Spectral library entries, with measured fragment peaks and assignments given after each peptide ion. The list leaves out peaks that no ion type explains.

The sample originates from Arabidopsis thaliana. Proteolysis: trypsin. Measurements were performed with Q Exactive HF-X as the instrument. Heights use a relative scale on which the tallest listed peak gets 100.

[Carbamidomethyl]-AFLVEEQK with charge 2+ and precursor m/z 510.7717
101.071 62 a1
102.055 4 imm. E
120.081 62 imm. F
129.066 6 b1
129.102 26 y1-H2O
130.086 8 y1-NH3
147.113 18 y1
185.165 12 int LV-CO
201.123 7 int VE-CO
213.160 9 int LV
229.118 6 int VE
233.164 5 int FL-CO
240.097 4 int EQ-H2O
248.139 100 a2
257.161 12 y2-H2O
258.110 5 int EQ
258.144 18 y2-NH3
261.159 7 int FL
275.171 18 y2
276.134 30 b2
342.201 4 int LVE
386.204 16 y3-H2O
387.148 5 int EEQ
389.216 8 b3
404.212 10 y3
471.245 5 int LVEE
515.245 8 y4-H2O
533.254 20 y4
632.324 33 y5
745.407 45 y6
892.483 11 y7
Reliability: fairly high, 85%